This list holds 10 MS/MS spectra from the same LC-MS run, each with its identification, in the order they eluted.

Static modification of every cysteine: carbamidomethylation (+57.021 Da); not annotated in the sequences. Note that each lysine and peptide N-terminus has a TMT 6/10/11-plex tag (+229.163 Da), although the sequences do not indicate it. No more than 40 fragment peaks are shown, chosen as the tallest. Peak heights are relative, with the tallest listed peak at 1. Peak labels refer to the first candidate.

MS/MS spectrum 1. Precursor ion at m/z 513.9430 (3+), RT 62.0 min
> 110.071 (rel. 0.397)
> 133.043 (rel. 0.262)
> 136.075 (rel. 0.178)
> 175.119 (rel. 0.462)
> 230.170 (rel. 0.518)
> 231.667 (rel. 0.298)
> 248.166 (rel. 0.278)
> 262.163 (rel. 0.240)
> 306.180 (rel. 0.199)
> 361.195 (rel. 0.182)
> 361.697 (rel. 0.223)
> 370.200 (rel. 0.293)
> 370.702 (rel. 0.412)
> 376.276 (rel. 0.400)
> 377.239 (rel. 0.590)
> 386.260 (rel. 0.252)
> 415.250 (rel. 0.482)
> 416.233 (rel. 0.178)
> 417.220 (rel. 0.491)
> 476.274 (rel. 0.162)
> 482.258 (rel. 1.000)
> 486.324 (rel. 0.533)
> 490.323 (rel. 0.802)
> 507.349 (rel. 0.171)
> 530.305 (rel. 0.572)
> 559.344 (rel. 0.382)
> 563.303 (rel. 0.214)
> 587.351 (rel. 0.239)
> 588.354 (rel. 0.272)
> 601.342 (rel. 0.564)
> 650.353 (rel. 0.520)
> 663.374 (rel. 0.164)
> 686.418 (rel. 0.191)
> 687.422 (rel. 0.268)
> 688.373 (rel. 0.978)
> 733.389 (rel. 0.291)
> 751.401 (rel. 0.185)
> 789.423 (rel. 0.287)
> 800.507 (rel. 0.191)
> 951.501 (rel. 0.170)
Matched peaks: 133.043 C(cam) immonium | 175.119 y1 | 230.170 cleaved tag | 377.239 b1 | 417.220 y3 | 490.323 b2 | 530.305 y4 | 601.342 y5 | 650.353 b3 | 688.373 y6 | 733.389 b4-H2O | 751.401 b4 | 789.423 y7
Hits:
- FICTTSAIQNR	almost certain
Elemental formula: C63[13C]4H111N18[15N]O20S
From protein: ATP-citrate synthase (ACLY, A0ABI8A244)
Order taken from the database: Q9-N10

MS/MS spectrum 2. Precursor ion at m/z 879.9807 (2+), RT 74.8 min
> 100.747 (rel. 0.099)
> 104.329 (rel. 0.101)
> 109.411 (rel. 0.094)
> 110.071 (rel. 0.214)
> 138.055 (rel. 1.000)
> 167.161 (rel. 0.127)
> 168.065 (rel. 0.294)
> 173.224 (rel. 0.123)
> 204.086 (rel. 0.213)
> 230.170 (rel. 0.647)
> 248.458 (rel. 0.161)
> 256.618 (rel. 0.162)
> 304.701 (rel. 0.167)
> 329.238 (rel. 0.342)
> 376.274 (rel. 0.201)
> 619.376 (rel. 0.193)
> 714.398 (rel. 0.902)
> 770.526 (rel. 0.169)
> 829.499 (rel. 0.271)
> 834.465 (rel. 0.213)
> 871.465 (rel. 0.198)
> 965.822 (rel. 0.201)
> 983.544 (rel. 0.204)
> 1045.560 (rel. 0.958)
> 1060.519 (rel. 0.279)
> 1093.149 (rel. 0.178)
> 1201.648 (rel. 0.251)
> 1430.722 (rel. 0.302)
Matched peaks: 230.170 cleaved tag | 329.238 b1 | 376.274 y1 | 619.376 y3 | 714.398 b5 | 834.465 y5 | 871.465 precursor-NH3²⁺ | 1045.560 y7 | 1430.722 y11
Hits:
- VNVGDPNSQWGK	highly likely
Elemental formula: C72[13C]8H125N19[15N]2O23
From protein: Complement C2 (C2, A0ABI7YSI3)
Order taken from the database: N2-D5, P6-N7, S8-Q9, W10-G11

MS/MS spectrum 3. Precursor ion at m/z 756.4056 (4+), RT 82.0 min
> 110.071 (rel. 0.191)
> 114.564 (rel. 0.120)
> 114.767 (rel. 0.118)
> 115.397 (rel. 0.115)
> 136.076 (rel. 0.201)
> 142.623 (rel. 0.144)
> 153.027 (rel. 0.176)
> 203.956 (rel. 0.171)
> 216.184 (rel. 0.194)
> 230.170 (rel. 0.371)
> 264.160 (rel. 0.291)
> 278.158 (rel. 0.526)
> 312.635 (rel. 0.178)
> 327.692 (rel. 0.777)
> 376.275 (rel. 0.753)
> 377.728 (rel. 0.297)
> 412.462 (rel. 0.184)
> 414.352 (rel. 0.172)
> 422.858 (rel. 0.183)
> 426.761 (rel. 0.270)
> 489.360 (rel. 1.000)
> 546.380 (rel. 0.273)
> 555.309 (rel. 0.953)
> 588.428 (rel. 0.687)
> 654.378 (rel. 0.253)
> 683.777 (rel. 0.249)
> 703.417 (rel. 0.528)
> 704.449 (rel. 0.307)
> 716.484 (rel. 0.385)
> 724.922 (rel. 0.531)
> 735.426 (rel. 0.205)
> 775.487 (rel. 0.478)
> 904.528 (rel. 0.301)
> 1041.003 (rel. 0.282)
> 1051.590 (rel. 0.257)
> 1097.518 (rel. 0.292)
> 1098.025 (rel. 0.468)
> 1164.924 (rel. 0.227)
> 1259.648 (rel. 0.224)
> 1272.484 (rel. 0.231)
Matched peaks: 110.071 H immonium | 230.170 cleaved tag | 278.158 b3²⁺ | 327.692 b4²⁺ | 376.275 y1 | 426.761 b6²⁺ | 489.360 y2 | 555.309 b3 | 588.428 y3 | 654.378 b4 | 716.484 y4 | 1097.518 b18²⁺ | 1098.025 b18²⁺ M+1
Hits:
- TSHVVVAGEFDQHANEENIQVLK	highly likely
Elemental formula: C127[13C]8H214N34[15N]2O42
Order taken from the database: T1-H3, A7-N18

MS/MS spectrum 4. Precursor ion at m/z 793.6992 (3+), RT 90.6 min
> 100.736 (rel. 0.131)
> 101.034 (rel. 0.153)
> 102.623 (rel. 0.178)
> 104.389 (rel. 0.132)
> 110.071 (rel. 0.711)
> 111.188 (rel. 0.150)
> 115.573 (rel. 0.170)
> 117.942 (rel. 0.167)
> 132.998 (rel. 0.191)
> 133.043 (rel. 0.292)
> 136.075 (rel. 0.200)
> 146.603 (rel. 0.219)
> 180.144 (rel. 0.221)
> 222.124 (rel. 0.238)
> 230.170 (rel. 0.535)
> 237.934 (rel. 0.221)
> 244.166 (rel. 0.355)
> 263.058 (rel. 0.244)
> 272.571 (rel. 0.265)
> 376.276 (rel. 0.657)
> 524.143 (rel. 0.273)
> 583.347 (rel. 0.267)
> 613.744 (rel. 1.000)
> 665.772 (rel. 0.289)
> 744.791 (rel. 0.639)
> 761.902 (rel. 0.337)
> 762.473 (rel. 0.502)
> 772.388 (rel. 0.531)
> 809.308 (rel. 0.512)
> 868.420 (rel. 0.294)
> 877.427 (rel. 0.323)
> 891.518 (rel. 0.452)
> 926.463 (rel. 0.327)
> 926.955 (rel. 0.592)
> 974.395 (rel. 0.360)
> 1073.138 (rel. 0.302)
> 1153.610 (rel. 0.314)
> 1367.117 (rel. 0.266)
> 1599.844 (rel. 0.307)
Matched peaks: 110.071 H immonium | 133.043 C(cam) immonium | 136.075 Y immonium | 230.170 cleaved tag | 376.276 y1 | 613.744 b8²⁺ | 744.791 b10²⁺ | 762.473 y4 | 809.308 b11²⁺ | 891.518 y5 | 974.395 b6 | 1153.610 y7
Hits:
- SYSSCCHDFDELCLK	highly likely
Elemental formula: C95[13C]8H157N23[15N]2O33S3
From protein: SMB domain-containing protein (ENPP2, A0ABI7XWY4)
Order taken from the database: S1-C6, H7-D8, F9-D10, L12-L14

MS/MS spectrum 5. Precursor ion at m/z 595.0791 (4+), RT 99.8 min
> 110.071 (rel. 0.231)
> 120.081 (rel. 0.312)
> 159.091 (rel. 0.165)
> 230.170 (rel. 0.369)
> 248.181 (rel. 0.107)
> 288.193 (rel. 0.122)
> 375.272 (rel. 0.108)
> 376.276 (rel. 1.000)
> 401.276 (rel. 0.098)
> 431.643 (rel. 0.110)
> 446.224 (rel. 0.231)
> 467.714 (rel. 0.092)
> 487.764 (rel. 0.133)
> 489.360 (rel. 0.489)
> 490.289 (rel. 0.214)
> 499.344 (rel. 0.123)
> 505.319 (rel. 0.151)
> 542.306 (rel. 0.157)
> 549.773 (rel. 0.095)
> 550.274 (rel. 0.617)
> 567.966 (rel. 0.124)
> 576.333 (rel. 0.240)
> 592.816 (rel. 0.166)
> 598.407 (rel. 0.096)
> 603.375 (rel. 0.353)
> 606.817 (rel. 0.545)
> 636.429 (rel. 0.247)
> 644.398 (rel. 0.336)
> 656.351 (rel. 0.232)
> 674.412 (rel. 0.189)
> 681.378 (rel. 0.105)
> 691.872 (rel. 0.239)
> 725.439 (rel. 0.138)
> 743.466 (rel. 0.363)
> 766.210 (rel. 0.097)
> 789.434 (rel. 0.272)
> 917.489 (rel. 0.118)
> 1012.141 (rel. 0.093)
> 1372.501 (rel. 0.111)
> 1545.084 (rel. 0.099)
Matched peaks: 110.071 H immonium | 120.081 F immonium | 230.170 cleaved tag | 376.276 y1 | 489.360 y2 | 550.274 b8²⁺ | 606.817 b9²⁺ | 636.429 y3 | 656.351 b10²⁺ | 691.872 b11²⁺
Hits:
- GAM(ox)LTHENIVANSSAFLK	highly likely
Elemental formula: C99[13C]8H175N25[15N]2O31S
From protein: Long-chain-fatty-acid--CoA ligase (ACSL5, A0ABI7W132)
Order taken from the database: G1-N8, N12-A15

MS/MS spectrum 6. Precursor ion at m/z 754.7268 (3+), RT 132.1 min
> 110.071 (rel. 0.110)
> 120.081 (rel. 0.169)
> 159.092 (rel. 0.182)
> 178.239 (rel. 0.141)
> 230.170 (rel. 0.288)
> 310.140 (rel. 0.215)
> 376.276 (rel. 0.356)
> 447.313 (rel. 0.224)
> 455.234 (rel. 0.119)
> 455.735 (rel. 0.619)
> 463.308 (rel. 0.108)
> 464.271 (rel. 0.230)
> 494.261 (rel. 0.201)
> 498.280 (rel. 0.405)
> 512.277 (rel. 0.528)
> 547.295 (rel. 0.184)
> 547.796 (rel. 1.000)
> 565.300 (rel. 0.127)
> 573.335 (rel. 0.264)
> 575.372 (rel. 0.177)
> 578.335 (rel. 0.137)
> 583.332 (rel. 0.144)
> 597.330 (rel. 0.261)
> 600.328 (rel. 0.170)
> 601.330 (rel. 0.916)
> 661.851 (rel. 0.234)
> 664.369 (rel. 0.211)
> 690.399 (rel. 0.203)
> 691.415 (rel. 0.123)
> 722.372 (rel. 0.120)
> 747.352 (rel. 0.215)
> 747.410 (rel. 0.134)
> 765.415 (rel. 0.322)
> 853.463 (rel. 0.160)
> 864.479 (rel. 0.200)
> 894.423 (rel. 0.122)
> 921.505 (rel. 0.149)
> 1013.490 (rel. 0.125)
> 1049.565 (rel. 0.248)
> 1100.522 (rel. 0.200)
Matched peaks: 120.081 F immonium | 230.170 cleaved tag | 376.276 y1 | 447.313 y2 | 547.295 b3-H2O | 565.300 b3 | 575.372 y3 | 664.369 b4 | 690.399 y4 | 747.410 b5-H2O | 765.415 b5 | 853.463 y5 | 864.479 b6 | 921.505 b7 | 1013.490 y6 | 1049.565 b8 | 1100.522 y7
Hits:
- GMFVTVGQLSCYDQAK	almost certain
Elemental formula: C94[13C]8H162N22[15N]2O29S2
From protein: Large ribosomal subunit protein bL12 oligomerization domain-containing protein (MRPL12, A0ABI7ZN58)
Order taken from the database: G1-F3

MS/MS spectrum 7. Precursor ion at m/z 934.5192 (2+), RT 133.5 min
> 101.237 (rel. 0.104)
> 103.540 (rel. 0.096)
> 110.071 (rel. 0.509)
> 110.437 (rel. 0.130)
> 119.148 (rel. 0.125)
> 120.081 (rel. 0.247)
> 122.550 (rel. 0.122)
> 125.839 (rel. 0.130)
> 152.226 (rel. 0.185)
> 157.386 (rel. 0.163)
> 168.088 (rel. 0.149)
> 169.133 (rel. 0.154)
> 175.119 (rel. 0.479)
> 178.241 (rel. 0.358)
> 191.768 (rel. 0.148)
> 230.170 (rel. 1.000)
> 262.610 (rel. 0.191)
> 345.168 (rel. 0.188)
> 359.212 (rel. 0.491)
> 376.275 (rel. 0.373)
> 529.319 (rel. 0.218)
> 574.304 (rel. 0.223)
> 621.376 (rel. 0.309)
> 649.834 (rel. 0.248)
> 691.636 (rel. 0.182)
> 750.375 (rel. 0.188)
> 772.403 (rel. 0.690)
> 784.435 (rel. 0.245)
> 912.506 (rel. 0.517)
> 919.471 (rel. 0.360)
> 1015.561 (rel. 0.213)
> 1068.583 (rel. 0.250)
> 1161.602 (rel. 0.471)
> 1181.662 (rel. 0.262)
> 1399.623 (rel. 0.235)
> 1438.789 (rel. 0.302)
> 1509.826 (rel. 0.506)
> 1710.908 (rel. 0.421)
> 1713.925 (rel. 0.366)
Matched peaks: 175.119 y1 | 230.170 cleaved tag | 359.212 b1 | 574.304 b4 | 1015.561 b8 | 1181.662 y10 | 1438.789 y13 | 1509.826 y14
Hits:
- EASGLQSLTSTLYLR	highly likely
Elemental formula: C79[13C]4H139N20[15N]O27
From protein: Ig-like domain-containing protein (BCAM, A0ABI7Y6U1)
Order taken from the database: S3-G4, Q6-L8, T9-L14

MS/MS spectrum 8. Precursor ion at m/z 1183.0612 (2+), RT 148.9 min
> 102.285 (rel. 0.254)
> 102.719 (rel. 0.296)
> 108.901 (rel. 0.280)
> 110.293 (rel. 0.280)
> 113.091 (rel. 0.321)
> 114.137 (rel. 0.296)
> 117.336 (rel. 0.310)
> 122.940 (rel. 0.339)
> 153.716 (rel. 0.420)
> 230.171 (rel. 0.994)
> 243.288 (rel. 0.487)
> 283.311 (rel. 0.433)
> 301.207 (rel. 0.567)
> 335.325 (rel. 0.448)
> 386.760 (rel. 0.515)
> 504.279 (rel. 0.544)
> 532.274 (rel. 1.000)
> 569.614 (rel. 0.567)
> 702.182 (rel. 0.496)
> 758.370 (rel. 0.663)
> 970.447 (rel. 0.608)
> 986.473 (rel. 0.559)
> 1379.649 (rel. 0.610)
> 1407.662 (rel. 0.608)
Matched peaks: 230.171 cleaved tag | 301.207 b1 | 504.279 a3 | 532.274 b3 | 758.370 b5 | 970.447 y9 | 986.473 b7 | 1379.649 y12
Hits:
- AACPELDYFVAFSSVSCGR	highly likely
Elemental formula: C101[13C]4H158N25[15N]O32S2
From protein: Fatty acid synthase (FASN, A0ABI7YDG3)
Order taken from the database: A2-C3, P4-E5, L6-D7, Y8-V10, A11-R19

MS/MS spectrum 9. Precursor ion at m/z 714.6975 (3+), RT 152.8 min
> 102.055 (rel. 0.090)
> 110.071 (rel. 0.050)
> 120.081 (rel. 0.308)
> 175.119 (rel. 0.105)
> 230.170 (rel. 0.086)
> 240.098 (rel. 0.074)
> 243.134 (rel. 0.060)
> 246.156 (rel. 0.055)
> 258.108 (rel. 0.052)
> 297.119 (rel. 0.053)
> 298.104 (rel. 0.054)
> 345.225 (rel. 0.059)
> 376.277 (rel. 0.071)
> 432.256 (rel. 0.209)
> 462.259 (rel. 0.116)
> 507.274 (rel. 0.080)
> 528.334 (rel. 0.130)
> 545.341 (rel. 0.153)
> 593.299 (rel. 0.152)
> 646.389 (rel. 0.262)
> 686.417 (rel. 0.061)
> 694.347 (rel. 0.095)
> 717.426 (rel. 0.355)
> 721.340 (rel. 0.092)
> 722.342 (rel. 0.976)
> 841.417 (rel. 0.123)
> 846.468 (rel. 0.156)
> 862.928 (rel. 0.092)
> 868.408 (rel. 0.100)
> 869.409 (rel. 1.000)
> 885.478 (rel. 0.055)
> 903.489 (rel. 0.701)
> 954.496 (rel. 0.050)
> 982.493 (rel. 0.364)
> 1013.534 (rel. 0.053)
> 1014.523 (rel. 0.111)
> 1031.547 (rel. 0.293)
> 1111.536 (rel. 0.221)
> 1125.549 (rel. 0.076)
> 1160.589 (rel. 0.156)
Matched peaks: 102.055 E immonium | 120.081 F immonium | 175.119 y1 | 230.170 cleaved tag | 240.098 internal-EQ-H2O | 243.134 internal-LE | 246.156 y2 | 258.108 internal-EQ | 345.225 y3 | 432.256 y4 | 462.259 b2 | 507.274 y10-H2O²⁺ | 545.341 y5 | 593.299 b3 | 646.389 y6 | 694.347 a4 | 717.426 y7 | 722.342 b4 | 841.417 a5 | 846.468 y8 | 869.409 b5 | 885.478 y9-H2O | 903.489 y9 | 954.496 a6 | 982.493 b6 | 1013.534 y10-H2O | 1014.523 y10-NH3 | 1031.547 y10 | 1111.536 b7 | 1160.589 y11
Hits:
- TMMEFLEQGEATLSVAR	almost certain
Elemental formula: C89[13C]4H153N22[15N]O30S2
From protein: Fumarylacetoacetase-like C-terminal domain-containing protein (FAHD2A, A0ABI7Y0I2)
Order taken from the database: T1-M2

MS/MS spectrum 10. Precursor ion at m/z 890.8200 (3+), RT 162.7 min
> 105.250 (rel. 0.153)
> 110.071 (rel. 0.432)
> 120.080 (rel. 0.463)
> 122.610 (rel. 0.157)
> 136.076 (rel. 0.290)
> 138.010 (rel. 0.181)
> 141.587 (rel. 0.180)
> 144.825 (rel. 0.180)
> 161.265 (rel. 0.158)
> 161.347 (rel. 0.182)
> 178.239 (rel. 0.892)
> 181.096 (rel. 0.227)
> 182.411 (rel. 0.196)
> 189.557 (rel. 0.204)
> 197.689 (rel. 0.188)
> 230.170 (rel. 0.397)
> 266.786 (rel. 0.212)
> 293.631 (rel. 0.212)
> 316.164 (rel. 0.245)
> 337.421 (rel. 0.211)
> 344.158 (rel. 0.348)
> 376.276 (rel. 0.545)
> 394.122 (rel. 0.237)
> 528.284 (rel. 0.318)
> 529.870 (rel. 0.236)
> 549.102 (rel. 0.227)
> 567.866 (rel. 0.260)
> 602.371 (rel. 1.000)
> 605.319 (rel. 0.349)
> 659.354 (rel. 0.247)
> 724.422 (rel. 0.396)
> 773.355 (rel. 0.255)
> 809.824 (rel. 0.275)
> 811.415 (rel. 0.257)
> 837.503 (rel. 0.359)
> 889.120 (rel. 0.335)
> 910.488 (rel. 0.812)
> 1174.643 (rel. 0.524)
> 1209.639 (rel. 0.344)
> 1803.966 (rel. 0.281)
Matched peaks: 120.080 F immonium | 230.170 cleaved tag | 376.276 y1 | 602.371 y3 | 811.415 b5 | 910.488 b6 | 1209.639 b9
Hits:
- FFSEAVIEGLASDGGLFVPEK	highly likely
Elemental formula: C119[13C]8H194N24[15N]2O36
From protein: Threonine synthase N-terminal domain-containing protein (THNSL1, A0ABI7YCG1)
Order taken from the database: F1-A5, I7-G9, L10-V18, P19-E20

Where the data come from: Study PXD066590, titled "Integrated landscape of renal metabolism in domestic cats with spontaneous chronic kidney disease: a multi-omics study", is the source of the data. The biological material was derived from Felis catus. Proteins were digested with trypsin. Instrument for these spectra: Orbitrap Fusion Lumos.